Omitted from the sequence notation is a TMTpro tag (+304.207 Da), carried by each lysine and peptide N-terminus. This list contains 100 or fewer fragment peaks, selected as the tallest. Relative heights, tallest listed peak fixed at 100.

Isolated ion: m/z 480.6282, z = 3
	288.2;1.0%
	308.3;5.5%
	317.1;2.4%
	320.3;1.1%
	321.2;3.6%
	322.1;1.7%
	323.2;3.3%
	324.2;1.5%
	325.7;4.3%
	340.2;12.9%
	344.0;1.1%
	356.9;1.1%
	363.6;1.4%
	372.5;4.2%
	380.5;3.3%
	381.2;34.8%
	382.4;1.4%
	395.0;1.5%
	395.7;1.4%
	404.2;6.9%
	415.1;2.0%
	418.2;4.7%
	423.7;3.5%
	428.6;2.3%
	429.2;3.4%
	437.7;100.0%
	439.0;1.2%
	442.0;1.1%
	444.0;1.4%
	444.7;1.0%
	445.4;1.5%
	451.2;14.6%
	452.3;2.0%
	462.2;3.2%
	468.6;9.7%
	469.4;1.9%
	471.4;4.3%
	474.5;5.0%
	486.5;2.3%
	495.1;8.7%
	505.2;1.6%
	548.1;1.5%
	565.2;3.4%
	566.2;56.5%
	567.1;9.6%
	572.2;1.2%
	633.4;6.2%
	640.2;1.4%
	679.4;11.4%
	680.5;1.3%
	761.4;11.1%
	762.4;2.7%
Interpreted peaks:
ion	m/z
y1 +K	451.2
y2 +D	566.2
y3 +L	679.4
y3²⁺	340.2
y4²⁺ +Q	404.2
y5²⁺ +Q	468.6
b1 +L	418.2
b3 +SQ	633.4
b4 +Q	761.4
b4²⁺	381.2
b5²⁺ +L	437.7
b6²⁺ +D	495.1
y1+i	452.3
y2+i	567.1
y3+i	680.5
b4+i	762.4
First choice: LSQQLDK
Match confidence: firm, 99%
Matched intensity: 78%; Cleavages seen: 6 of 6; Protein's organism: Mus musculus; Precursor neutral mass: 1438.863 Da; Order not fixed by the main ion series: none

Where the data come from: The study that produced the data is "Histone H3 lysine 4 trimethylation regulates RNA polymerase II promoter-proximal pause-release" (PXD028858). The specimen is from Mus musculus. Sample details: strain: E14 embryonic stem cells, DPY30-mAID; material: cells; extract: immunoprecipitate; mixed conditions: vehicle (DMSO) 0 h and auxin 8 h; anti-RNA polymerase II and IgG control pull-downs. Peptides were produced with trypsin as the protease. The peptide ions were fragmented by CID; the mass spectrometer was Orbitrap Fusion Lumos. Low-resolution MS/MS; allow 0.5 m/z on fragment masses.